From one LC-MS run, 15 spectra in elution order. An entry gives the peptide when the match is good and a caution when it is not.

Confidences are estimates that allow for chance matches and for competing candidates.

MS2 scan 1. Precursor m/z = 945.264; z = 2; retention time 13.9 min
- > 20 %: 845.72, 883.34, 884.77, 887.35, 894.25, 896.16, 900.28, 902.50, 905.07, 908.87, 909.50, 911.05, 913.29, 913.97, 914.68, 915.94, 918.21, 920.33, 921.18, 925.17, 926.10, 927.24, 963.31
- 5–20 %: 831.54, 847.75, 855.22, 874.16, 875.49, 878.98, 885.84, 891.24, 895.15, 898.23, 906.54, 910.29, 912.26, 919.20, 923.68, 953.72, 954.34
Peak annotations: -
Proposed sequence: unidentified

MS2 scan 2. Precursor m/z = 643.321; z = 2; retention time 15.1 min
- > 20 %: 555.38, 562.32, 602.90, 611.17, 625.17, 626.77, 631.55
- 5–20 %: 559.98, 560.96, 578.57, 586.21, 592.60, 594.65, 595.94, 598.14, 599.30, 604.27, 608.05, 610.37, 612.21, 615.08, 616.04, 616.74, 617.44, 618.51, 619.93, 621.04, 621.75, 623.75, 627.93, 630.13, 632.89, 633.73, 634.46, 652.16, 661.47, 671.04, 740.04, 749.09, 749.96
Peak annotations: -
Proposed sequence: no reliable match

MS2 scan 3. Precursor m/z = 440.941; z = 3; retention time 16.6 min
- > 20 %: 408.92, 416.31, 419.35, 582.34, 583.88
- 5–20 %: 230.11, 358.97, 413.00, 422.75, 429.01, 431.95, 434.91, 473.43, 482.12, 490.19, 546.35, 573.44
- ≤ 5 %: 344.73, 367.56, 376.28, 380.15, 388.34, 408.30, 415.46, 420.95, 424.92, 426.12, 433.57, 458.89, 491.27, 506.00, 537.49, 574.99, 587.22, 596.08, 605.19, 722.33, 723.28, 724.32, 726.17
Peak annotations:
376.28  y(1)
388.34  b(4) 2+
416.31  y(5) 2+
434.91  p-H2O 3+
490.19  b(2)
491.27  b(2) M+1
546.35  y(3)
Proposed sequence: (tmt)-M(ox)LREGLK(tmt)
How sure: very low, 25%
Also possible: (tmt)-ELM(ox)RIGK(tmt) [very low, 25%]
Another sequence also explains some of the peaks.

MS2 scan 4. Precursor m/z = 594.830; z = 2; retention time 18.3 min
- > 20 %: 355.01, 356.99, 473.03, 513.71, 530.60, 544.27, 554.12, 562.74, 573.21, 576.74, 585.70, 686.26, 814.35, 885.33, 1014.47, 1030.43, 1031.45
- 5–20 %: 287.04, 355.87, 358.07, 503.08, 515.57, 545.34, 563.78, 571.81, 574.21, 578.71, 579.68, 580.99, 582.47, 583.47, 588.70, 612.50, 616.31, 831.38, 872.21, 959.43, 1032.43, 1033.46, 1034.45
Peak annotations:
287.04  y(2)-NH3
503.08  y(4)
573.21  b(3)
574.21  b(3) M+1
585.70  p-H2O 2+
616.31  y(5)
686.26  b(4)
814.35  b(5)
872.21  y(7)
885.33  b(6)
1014.47  b(7)
Proposed sequence: (tmt)-SQQLQAER
How sure: fairly high, 85%
PTMs: a TMT 6/10/11-plex tag on the N-terminus
Formula: C46[13C]4H86N15[15N]O17
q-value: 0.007
Stretches of unproven order: none

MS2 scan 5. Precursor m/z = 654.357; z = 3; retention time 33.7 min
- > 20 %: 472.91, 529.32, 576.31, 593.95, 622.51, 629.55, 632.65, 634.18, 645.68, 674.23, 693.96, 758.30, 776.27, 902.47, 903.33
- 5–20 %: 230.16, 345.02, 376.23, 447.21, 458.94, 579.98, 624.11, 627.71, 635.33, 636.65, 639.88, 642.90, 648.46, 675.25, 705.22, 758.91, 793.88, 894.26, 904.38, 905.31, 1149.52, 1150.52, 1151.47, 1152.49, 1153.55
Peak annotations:
345.02  y(6) 2+
593.95  b(9) 2+
624.11  y(12) 2+
648.46  p-H2O 3+
693.96  b(11) 2+
793.88  b(13) 2+
894.26  b(15) 2+
Proposed sequence: (tmt)-M(ox)PQLEAITGSLLSEAR
How sure: low, 60%

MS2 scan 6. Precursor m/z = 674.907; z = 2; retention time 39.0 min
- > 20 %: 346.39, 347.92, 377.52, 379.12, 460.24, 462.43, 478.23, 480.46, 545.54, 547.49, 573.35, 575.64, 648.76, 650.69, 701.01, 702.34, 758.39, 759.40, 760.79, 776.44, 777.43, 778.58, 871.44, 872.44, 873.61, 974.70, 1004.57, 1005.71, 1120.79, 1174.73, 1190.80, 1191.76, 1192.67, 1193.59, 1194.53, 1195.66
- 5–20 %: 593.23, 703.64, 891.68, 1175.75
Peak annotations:
377.52  b(1)
460.24  b(2)-H2O
478.23  b(2)
573.35  b(3)-H2O
758.39  y(6)
871.44  y(7)
1174.73  b(8)
1175.75  b(8) M+1
Proposed sequence: (tmt)-FTLGLRAWR
How sure: low, 55%

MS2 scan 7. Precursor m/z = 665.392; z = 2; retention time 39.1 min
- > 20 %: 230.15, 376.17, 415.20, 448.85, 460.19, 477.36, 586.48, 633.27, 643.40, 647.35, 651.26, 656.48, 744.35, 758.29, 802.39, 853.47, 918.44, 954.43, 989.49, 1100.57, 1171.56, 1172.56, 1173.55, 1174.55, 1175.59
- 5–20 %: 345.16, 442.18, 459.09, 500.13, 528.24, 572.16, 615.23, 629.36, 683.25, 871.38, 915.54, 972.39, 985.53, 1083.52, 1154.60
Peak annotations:
345.16  b(1)
376.17  y(1)
442.18  b(2)-H2O
460.19  b(2)
586.48  y(3)
643.40  y(4)
656.48  p-H2O 2+
744.35  b(6)
853.47  y(7)-NH3
954.43  b(8)
985.53  y(8)
Proposed sequence: (tmt)-DDLGGGPIK(tmt)
How sure: medium, 65%
Also possible: (tmt)-DPSGPLSAK(tmt) [very low, 5%]
Another sequence also explains some of the peaks.

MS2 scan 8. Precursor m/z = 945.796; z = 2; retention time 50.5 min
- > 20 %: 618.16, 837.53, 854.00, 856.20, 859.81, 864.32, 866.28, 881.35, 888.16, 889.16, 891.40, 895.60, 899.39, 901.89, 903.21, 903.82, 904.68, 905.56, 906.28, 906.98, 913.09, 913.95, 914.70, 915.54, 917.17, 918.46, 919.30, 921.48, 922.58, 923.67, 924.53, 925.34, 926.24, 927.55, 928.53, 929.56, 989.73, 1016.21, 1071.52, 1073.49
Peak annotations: -
Proposed sequence: unassigned

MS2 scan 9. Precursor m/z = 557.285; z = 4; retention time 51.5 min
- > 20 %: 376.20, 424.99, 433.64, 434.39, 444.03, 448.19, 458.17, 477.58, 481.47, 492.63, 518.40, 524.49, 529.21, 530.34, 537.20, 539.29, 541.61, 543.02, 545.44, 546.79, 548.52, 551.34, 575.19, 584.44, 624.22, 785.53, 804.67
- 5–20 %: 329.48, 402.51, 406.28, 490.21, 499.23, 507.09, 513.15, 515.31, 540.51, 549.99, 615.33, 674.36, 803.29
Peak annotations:
376.20  y(7) 2+
406.28  b(5) 2+
433.64  y(8) 2+
448.19  y(4)
490.21  y(9) 2+
492.63  b(10) 3+
499.23  b(6) 2+
541.61  b(11) 3+
551.34  y(14) 3+
575.19  b(3)
615.33  y(11) 2+ or b(8)-H2O 2+
624.22  b(8) 2+
674.36  b(4)
Proposed sequence: (tmt)-SEEVHWLHLDM(ox)GVSSVR
How sure: medium, 80%

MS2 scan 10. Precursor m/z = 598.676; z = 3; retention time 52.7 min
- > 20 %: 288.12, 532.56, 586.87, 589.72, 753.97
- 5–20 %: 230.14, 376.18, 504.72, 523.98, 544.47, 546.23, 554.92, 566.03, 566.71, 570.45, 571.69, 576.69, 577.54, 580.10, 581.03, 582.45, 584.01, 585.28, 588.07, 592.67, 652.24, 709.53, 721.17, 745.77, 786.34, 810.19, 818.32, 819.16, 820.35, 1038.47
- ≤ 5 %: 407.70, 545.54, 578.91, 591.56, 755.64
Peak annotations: -
Proposed sequence: unknown

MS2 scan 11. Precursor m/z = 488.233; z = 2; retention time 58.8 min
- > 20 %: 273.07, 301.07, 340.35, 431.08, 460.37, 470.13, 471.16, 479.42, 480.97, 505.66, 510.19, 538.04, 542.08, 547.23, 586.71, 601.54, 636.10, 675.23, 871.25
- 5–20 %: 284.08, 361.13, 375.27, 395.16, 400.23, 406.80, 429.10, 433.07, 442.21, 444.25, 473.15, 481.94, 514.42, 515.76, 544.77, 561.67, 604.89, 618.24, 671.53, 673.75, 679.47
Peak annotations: -
Proposed sequence: unknown

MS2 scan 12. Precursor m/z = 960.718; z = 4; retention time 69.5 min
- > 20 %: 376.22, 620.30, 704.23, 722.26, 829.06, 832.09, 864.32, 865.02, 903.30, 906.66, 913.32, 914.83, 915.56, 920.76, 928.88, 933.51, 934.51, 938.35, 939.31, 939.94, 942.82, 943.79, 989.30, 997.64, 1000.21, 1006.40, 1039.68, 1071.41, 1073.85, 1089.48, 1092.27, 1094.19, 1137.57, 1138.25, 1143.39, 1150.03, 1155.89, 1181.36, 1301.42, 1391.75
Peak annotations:
376.22  y(1) or b(3)
704.23  b(7)-H2O
722.26  b(7)
989.30  y(6)
997.64  b(22)-H2O 2+
1000.21  y(16) 2+
1006.40  b(22) 2+
1094.19  y(18) 2+
1137.57  y(19) 2+
1181.36  y(20) 2+
Proposed sequence: (ac)-M(ox)EGSASTPASAASTATSSSTVATPASLEQLNEEQIK(tmt)
How sure: fairly high, 90%
PTMs: acetylation on the N-terminus, oxidation on M1 and a TMT 6/10/11-plex tag on K36
Formula: C155[13C]4H264N41[15N]O65S
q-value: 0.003
Stretches of unproven order: M1-T7, P8-T16, S19-T20, V21-A22, T23-L30, N31-K36

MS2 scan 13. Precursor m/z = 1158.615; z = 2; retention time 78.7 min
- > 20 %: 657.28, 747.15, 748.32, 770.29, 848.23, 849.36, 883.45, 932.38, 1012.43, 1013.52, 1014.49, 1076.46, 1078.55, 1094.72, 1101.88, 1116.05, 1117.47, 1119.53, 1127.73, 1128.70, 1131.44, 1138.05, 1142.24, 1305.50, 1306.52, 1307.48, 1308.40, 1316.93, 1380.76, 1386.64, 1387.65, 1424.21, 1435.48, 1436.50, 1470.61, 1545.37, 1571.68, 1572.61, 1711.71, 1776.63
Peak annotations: -
Proposed sequence: unknown

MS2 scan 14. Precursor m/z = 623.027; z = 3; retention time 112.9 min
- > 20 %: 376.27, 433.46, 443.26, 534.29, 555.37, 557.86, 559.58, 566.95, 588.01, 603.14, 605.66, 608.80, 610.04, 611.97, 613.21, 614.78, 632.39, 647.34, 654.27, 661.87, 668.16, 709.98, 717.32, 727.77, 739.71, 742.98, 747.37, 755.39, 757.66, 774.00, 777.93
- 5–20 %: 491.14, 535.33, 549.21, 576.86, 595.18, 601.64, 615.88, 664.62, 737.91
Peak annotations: -
Proposed sequence: unidentified

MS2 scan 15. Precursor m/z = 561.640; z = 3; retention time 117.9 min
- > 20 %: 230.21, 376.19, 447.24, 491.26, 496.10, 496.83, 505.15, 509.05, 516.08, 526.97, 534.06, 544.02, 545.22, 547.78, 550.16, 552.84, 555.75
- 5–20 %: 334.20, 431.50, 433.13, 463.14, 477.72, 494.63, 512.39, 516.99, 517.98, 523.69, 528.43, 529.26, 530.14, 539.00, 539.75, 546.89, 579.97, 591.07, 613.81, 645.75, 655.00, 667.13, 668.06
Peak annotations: -
Proposed sequence: not identified

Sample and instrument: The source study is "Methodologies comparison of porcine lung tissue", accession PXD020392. Taxon: Sus scrofa domesticus. The study compares lung proteomes of control pigs and pigs that breathed hydrogen sulfide, using this as a test case for MS2, SPS-MS3 and real-time-search MS3 acquisition of TMT-labelled peptides. All conditions are pooled in one TMT 11-plex, so each run holds a mix of control and H2S samples and differs only in acquisition method. Lung proteins extracted by boiling in SDS/NP-40 lysis buffer, BCA and in-gel quantitation, TMT 11-plex labelling, peptide fractionation, Orbitrap LC-MS with MS2, SPS-MS3 or RTS-MS3 acquisition. Conditions of this sample: material: lung tissue; tmt mix: control and hydrogen sulfide inhalation lung samples; fraction: fraction 4. Peptides were generated by digestion with trypsin. The mass spectrometer used was Orbitrap Fusion Lumos, with CID as the fragmentation method. Fragments were measured at unit resolution, so match them within 0.5 m/z.